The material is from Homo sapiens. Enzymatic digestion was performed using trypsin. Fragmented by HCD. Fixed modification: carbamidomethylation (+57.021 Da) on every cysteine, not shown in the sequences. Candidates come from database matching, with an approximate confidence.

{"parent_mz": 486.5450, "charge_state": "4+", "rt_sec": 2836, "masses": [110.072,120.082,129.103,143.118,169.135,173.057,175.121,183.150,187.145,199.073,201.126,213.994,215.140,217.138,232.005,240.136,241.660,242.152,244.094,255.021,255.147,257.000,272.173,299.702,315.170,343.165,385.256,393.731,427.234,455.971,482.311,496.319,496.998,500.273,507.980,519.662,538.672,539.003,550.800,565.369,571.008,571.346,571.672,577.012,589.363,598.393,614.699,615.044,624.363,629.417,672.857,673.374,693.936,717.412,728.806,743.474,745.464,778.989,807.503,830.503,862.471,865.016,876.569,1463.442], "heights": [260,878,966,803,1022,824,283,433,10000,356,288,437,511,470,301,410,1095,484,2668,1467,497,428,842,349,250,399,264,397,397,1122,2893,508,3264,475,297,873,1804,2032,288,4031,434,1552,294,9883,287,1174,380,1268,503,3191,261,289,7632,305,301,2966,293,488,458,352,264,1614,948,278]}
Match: TLN[Deamidated]GAVEKPRPLALPLPR 0.99
Source protein: PHD finger protein 20 (PHF20, Q9BVI0)
Protein positions: 811-828
Interpreted peaks: internal-N[Deamidated]G (173.057), y1 (175.121), a2 (187.145), b2 (215.140), y4²⁺ (241.660), internal-N[Deamidated]GA (244.094), y2-NH3 (255.147), y2 (272.173), internal-N[Deamidated]GAV (343.165), y3 (385.256), y4 (482.311), y14³⁺ (519.662), y15³⁺ (538.672), y15³⁺ 13C (539.003), y10²⁺ (565.369), y16³⁺ (577.012), y17³⁺ (614.699), y11²⁺ (629.417), y12²⁺ (693.936), y13²⁺ (743.474), y14²⁺ (778.989), y15²⁺ (807.503), y16²⁺ (865.016), y8 (876.569)